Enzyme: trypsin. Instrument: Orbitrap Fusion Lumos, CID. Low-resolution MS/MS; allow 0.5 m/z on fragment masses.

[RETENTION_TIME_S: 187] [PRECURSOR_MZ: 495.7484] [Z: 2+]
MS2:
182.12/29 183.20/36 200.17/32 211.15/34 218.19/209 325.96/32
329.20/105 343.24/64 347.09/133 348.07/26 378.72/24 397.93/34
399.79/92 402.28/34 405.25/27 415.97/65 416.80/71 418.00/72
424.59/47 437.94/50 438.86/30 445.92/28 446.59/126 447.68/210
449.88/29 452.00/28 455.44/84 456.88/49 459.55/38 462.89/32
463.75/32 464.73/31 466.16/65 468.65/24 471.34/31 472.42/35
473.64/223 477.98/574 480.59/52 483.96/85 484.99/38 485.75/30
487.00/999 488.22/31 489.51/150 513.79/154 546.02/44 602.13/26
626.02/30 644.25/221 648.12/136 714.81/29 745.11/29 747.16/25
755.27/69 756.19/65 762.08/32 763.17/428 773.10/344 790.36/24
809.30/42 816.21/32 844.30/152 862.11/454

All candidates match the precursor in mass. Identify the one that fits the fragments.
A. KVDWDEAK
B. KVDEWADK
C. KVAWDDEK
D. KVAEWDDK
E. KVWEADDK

KVDWDEAK, candidate A. b and y ions with a match: 9 for A, 7 for B, 5 for C, 4 for D and 3 for E.

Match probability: 99%
Fragment ions:
y2	218.19
y3	347.09
y5	648.12
y6	763.17
y7	862.11
b5	644.25
b6	773.10
b7	844.30
y3-H2O	329.20
b2-NH3	211.15
b3-NH3	325.96
b6-H2O	755.27
prec-H2O^2	487.00